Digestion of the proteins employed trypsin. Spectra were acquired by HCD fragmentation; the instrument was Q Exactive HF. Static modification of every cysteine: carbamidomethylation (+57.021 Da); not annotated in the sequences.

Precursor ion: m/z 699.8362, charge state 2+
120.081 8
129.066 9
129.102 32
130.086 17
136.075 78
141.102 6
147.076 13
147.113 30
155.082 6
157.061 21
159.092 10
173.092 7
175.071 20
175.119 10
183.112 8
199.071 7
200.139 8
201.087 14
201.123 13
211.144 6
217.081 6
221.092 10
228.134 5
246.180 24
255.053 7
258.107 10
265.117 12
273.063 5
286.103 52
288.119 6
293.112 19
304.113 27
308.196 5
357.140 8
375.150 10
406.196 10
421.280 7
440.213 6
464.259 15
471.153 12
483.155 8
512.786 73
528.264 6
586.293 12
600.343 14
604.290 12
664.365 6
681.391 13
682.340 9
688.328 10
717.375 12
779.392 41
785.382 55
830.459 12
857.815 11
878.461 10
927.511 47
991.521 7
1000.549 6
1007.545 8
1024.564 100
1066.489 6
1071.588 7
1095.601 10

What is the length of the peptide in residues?
Peptide length = 11 residues.

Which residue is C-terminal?
Lysine [K].

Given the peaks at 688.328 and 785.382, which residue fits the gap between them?
Observed 97.054, residue mass 97.053, matched to proline (P).

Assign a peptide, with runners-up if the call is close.
YELAHPPEEWK
ID confidence: 0.99
Close rivals: nothing close

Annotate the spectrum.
{"147.113": "y1", "688.328": "y5", "785.382": "y6", "293.112": "b2", "406.196": "b3", "1066.489": "b9", "129.102": "y1-18", "130.086": "y1-17", "265.117": "a2", "136.075": "immonium Y", "159.092": "immonium W"}

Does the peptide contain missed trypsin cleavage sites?
None were missed.

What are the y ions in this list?
y1, y5 and y6.

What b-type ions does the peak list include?
b2, b3 and b9.

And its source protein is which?
Focal adhesion kinase 1 (PTK2, Q05397), residues 111 to 121.